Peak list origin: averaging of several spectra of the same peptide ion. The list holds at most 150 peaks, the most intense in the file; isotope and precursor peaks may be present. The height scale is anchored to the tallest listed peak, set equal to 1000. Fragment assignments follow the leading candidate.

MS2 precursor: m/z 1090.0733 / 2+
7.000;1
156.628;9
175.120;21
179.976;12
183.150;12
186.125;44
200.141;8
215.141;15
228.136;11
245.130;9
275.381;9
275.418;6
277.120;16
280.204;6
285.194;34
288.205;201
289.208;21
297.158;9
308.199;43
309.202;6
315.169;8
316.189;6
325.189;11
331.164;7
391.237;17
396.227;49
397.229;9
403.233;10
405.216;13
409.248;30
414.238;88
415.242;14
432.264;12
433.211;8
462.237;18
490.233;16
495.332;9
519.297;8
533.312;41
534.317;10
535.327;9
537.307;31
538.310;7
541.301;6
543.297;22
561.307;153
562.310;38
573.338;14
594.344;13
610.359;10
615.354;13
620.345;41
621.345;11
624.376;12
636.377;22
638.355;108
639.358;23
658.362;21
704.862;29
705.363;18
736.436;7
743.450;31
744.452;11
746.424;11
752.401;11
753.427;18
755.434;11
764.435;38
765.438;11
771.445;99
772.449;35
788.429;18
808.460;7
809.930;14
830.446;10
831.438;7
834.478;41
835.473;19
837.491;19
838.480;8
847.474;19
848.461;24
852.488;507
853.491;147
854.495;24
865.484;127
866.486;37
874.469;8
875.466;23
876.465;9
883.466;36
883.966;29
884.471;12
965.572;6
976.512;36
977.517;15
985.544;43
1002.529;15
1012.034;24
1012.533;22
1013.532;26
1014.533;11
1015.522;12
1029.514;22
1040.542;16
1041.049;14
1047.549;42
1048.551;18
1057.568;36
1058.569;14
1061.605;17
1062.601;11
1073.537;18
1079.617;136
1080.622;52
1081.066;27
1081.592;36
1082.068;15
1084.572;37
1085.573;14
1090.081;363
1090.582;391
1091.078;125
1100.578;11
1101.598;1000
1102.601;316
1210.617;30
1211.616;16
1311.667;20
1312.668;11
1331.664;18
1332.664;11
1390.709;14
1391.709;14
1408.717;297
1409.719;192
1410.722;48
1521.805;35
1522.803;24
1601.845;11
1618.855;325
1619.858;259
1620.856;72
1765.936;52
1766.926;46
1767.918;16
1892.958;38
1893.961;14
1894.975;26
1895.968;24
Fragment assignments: 175.12 = y1+, 186.13 = int GK, 245.13 = int FP, 277.12 = int EF, 285.19 = b3+, 288.21 = y2+, 289.21 = y2+ isotope, 297.16 = int GKE-H2O, 308.20 = int PLP, 309.20 = int PLP isotope, 315.17 = int GKE, 396.23 = b4-H2O+, 397.23 = b4-H2O+ isotope, 403.23 = y3+, 405.22 = int KEF, 409.25 = int PLPT, 414.24 = b4+, 415.24 = b4+ isotope, 433.21 = int PTYA, 462.24 = int GKEF, 533.31 = a5+, 534.32 = a5+ isotope, 543.30 = b5-H2O+, 561.31 = b5+, 562.31 = b5+ isotope, 573.34 = y5+, 658.36 = b6+, 704.86 = y14++, 705.36 = y14++ isotope, 743.45 = a7+, 744.45 = a7+ isotope, 752.40 = y15-H2O++, 771.45 = b7+, 772.45 = b7+ isotope, 788.43 = y8+, 809.93 = y16++, 874.47 = y17-H2O++, 875.47 = y9+, 876.47 = y9+ isotope, 883.47 = y17++, 883.97 = y17++ isotope, 884.47 = y17++ 2nd isotope, 976.51 = y10+, 977.52 = y10+ isotope, 1012.03 = y19++, 1012.53 = y19++ isotope, 1040.54 = y20++, 1041.05 = y20++ isotope, 1047.55 = y11+, 1048.55 = y11+ isotope, 1081.07 = prec-H2O++, 1090.08 = prec++, 1090.58 = prec++ isotope, 1091.08 = prec++ 2nd isotope, 1210.62 = y12+, 1211.62 = y12+ isotope, 1311.67 = y13+, 1312.67 = y13+ isotope, 1390.71 = y14-H2O+, 1391.71 = y14-H2O+ isotope, 1408.72 = y14+, 1409.72 = y14+ isotope, 1410.72 = y14+ 2nd isotope, 1521.81 = y15+, 1522.80 = y15+ isotope, 1618.86 = y16+, 1619.86 = y16+ isotope, 1620.86 = y16+ 2nd isotope, 1765.94 = y17+, 1766.93 = y17+ isotope, 1767.92 = y17+ 2nd isotope, 1894.98 = y18+, 1895.97 = y18+ isotope
ID: VGKEFPLPTYATSGSAGLDLR (confident)
Elemental formula: C98H155N25O31
Theoretical neutral mass: 2178.1321 Da
Bonds covered: 17 of 20
Stretches of unproven order: G14-A16, G17-L18

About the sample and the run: Species sampled: Escherichia coli. Fragmentation | HCD.